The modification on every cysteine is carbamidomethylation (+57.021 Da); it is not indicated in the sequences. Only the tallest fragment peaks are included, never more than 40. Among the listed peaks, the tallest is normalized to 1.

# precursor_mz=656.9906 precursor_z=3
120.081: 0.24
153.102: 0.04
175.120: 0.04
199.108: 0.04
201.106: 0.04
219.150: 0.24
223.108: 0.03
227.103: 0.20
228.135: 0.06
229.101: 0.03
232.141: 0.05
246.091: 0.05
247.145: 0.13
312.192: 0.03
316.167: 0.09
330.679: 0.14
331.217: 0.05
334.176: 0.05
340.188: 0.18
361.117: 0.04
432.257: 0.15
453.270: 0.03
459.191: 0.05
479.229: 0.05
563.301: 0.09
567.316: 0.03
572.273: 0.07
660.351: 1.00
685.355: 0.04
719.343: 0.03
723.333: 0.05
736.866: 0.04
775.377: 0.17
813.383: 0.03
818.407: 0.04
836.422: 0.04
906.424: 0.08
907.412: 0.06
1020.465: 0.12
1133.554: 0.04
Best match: FVSYPEILNMDPMTVGR
Posterior probability: 99%
Theoretical neutral mass: 1967.9485 Da
Precursor error: +0.7 ppm
Share of listed intensity explained: 89%
Source protein: ETS domain-containing protein Elk-4 (ELK4, P28324)
Residues: 84-100
Precursor neutral mass: 1967.950 Da
Peak identities: 175.120 = y1 | 232.141 = y2 | 432.257 = y4 | 563.301 = y5 | 660.351 = y6 | 330.679 = y6^2+ | 775.377 = y7 | 906.424 = y8 | 1020.465 = y9 | 1133.554 = y10 | 736.866 = y13^2+ | 818.407 = y14^2+ | 247.145 = b2 | 334.176 = b3 | 723.333 = b6 | 836.422 = b7 | 316.167 = b3-H2O | 479.229 = b4-H2O | 219.150 = a2 | 199.108 = internal PE-CO | 201.106 = internal PM-CO | 227.103 = internal PE | 228.135 = internal LN | 229.101 = internal PM | 246.091 = internal NM | 340.188 = internal PEI | 361.117 = internal NMD | 453.270 = internal PEIL | 567.316 = internal PEILN | 120.081 = imm(F)

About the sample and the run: Taxonomy: Homo sapiens. Digestion protease: trypsin. Tandem mass spectra were obtained by HCD.